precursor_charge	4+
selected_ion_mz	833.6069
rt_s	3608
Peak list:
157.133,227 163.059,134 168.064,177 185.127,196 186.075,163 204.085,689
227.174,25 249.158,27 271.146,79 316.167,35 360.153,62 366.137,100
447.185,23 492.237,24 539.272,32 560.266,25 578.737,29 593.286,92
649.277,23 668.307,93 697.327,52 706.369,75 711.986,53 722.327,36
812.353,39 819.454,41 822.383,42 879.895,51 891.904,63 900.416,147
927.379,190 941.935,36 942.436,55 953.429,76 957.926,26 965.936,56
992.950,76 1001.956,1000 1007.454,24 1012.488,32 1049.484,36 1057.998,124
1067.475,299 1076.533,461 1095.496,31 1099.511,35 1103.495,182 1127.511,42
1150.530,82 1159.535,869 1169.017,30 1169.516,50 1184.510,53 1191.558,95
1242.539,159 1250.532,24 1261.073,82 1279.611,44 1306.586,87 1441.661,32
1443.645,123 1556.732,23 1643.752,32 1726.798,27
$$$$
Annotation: y15++ 900.416 | y16++ +M 965.936 | b2 +AL 185.127 | b3 +M 316.167 | b9 1012.488 | b10 +D 1127.511 | b11 +D 1242.539 | y15-NH3++ 891.904 | a2 157.133 | a10 1099.511 | ox HexNAc-2H2O 168.064 | ox HexNAc-H2O 186.075 | ox HexNAc 204.085 | ox HexHexNAc 366.137 | Y0++ 1057.998 | Y1++ 1159.535 | Y2++ 1261.073 | int LL 227.174 | int PFD 360.153 | int PFDS 447.185 | int PFDSL 560.266 | int PFDSLH 697.327
Candidate peptides:
  ALMPFDSLHDDPC(cam)LLTN(HexNAc2Hex5)R: 0.90
Backbone bonds with an ion: 5 of 17 | Species: Mus musculus | Neutral mass: 3330.398 Da

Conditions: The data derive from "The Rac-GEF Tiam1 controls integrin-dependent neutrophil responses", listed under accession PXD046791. The origin of the sample is Mus musculus. Experimental condition: material: neutrophils; treatment: fMLP; bait GST-Rac1-G15A; extract: GST-Rac1-G15A pull-down, high-pH reversed-phase fractions. Proteins were subjected to digestion with trypsin. Which instrument and fragmentation? Orbitrap Fusion Lumos and HCD.